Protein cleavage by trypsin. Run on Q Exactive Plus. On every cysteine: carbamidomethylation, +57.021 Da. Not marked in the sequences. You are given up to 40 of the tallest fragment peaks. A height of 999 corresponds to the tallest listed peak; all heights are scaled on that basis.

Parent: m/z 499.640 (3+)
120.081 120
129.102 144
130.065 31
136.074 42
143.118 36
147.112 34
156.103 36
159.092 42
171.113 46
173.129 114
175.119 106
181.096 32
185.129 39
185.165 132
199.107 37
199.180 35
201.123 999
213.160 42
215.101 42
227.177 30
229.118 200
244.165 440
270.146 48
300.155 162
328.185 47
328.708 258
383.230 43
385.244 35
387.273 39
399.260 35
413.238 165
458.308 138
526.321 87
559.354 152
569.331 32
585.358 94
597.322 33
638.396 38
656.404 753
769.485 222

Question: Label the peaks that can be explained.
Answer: y1 = 175.119, y3 = 387.273, y4 = 458.308, y5 = 559.354, y6 = 656.404, y6^2+ = 328.708, y7 = 769.485, y7^2+ = 385.244, y11^2+ = 585.358, b2 = 213.160, b3 = 328.185, y6-H2O = 638.396, b6-H2O = 597.322, a2 = 185.165, int. PT-CO = 171.113, int. PT-H2O = 181.096, int. AI = 185.129, int. PT = 199.107, int. LI-CO = 199.180, int. VD = 215.101, int. LI = 227.177, int. PTA = 270.146, int. IPTA = 383.230

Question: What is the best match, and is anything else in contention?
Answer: LVDVSTLIPTAIVR
Reliability: 0.99

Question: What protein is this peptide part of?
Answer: SAG-related sequence SRS17B (TGGT1_319350, A0A125YRK7), residues 133 to 146.

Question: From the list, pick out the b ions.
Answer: b2 and b3.

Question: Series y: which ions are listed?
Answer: y1, y3, y4, y5, y6, y7 and y11.

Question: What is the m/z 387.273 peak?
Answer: That's y3 at m/z 387.273, in other words the last 3 residues (IVR), charge 1+.